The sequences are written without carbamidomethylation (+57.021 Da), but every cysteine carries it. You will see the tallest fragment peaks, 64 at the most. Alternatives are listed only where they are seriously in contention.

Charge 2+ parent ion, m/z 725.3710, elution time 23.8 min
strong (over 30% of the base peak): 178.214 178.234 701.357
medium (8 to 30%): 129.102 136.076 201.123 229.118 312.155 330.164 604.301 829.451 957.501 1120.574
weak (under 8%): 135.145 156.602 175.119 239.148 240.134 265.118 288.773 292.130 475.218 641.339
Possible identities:
- DLTYQKPPSSSAR (secure)
Modified residues: none; Chemical formula: C62H100N18O22; Calculated monoisotopic mass: 1448.7260 Da; Precursor error: +1.0 ppm; Explained intensity: 58%; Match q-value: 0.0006; Order not shown by the fragments: D1-L2, P8-A12
Ion assignments: 136.076: immonium Y; 175.119: y1; 201.123: a2; 229.118: b2; 265.118: int(TY); 292.130: int(YQ); 312.155: b3-H2O; 330.164: b3; 475.218: b4-H2O; 604.301: y6; 701.357: y7; 829.451: y8; 957.501: y9; 1120.574: y10

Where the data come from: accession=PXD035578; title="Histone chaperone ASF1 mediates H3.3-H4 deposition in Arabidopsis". The sample was taken from Arabidopsis thaliana. The study asks whether the Arabidopsis histone chaperone ASF1 works with the HIRA (H3.3) or CAF-1 (H3.1) deposition pathway. Immunoprecipitation-mass spectrometry of tagged ASF1A and ASF1B from inflorescences identified interacting proteins, alongside genetic, chromatin and transcriptomic analyses of asf1 mutants. Recorded for this sample: strain: Col-0; method: IP-MS, 140 min gradient, Orbitrap. The digestion used trypsin. Precursors were fragmented using HCD.